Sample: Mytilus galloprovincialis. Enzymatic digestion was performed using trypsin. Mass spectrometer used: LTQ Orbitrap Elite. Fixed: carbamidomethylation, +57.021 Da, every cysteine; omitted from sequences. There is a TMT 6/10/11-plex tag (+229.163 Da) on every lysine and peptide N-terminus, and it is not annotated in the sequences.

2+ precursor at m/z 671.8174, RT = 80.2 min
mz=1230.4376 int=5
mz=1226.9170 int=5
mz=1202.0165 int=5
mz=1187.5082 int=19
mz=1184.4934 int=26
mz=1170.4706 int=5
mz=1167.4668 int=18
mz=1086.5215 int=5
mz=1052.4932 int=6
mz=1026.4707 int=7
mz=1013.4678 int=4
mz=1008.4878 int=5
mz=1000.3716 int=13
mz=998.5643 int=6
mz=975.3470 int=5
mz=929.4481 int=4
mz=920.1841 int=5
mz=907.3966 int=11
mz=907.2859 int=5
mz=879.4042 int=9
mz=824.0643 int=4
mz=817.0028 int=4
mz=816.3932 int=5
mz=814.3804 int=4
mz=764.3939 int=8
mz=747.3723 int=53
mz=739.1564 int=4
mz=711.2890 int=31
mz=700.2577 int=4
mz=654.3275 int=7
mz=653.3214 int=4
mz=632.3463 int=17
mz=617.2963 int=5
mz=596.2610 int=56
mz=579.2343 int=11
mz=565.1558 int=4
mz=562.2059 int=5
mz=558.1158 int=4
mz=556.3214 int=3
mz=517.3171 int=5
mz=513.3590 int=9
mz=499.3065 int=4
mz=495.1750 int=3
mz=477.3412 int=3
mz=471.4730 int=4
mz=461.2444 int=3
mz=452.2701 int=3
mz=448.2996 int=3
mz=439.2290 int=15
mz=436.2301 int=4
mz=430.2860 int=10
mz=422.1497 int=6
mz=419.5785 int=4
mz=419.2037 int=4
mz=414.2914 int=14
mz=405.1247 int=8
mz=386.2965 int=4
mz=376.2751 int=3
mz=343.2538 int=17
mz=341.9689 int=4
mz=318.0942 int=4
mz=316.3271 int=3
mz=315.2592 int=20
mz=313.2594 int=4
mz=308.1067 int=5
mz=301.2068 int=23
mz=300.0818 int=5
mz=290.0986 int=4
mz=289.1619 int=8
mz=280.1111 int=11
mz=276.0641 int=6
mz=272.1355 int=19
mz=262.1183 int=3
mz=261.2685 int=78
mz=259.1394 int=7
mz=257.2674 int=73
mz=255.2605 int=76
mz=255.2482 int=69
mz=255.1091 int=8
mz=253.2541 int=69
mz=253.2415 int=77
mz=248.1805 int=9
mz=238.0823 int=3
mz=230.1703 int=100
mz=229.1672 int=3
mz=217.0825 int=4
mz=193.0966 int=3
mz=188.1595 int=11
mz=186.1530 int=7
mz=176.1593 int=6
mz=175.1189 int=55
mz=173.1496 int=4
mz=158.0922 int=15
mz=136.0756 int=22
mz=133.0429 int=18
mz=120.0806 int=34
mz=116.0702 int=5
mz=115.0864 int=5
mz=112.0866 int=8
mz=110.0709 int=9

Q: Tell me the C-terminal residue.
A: Arginine, R.

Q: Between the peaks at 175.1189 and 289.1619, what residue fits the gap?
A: The difference is 114.0430, which corresponds to asparagine (N), residue mass 114.0429.

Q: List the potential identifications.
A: ISSDDCFNR
Estimated confidence: almost certain, 99%
Also possible: none in contention

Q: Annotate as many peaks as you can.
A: {"112.0866": "immonium R-NH3", "120.0806": "immonium F", "133.0429": "immonium C(cam)", "158.0922": "y1-NH3", "175.1189": "y1", "230.1703": "intact tag", "272.1355": "y2-NH3", "289.1619": "y2", "290.0986": "internal SSD", "300.0818": "internal SDD-H2O", "315.2592": "a1", "318.0942": "internal SDD", "343.2538": "b1", "405.1247": "internal SSDD", "419.2037": "y3-NH3", "422.1497": "internal CFN", "430.2860": "b2", "436.2301": "y3", "499.3065": "b3-H2O", "517.3171": "b3", "579.2343": "y4-NH3", "596.2610": "y4", "632.3463": "b4", "711.2890": "y5", "747.3723": "b5", "879.4042": "a6", "907.3966": "b6", "1000.3716": "y8"}